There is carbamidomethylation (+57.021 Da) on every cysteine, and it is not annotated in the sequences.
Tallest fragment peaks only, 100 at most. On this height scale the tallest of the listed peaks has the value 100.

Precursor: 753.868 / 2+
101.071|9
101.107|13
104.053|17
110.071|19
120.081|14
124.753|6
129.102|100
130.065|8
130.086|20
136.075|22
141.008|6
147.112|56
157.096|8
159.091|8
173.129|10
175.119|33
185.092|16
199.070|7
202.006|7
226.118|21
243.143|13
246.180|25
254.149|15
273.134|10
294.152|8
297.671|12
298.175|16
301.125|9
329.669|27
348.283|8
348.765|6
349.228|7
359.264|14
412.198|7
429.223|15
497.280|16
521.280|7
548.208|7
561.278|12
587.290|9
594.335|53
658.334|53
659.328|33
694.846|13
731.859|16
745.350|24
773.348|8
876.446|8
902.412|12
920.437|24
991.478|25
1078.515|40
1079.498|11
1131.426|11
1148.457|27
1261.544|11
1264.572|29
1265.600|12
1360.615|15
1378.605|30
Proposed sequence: KNWSAGEEMDLVK (prob. 0.99)
Elemental formula: C65H103N17O22S
Theoretical neutral mass: 1505.7184 Da
Matched intensity: 52%
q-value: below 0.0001
Organism: Marchantia polymorpha
Observed mass: 1505.721 Da
Annotation:
101.107 a1
104.053 immonium M
129.102 y1-18
130.086 y1-17
147.112 y1
159.091 immonium W
226.118 b2-17
243.143 b2
246.180 y2
359.264 y3
412.198 b3-17
429.223 b3
587.290 b5
745.350 precursor-17(2+)
773.348 b7
902.412 b8
920.437 y8
991.478 y9
1078.515 y10
1131.426 b10-17
1148.457 b10
1261.544 b11
1264.572 y11
1360.615 b12
1378.605 y12

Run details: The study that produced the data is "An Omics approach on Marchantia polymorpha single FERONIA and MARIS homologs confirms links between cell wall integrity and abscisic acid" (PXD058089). The specimen is from Marchantia polymorpha. The sample was digested using trypsin. Acquired on Q Exactive Plus with HCD.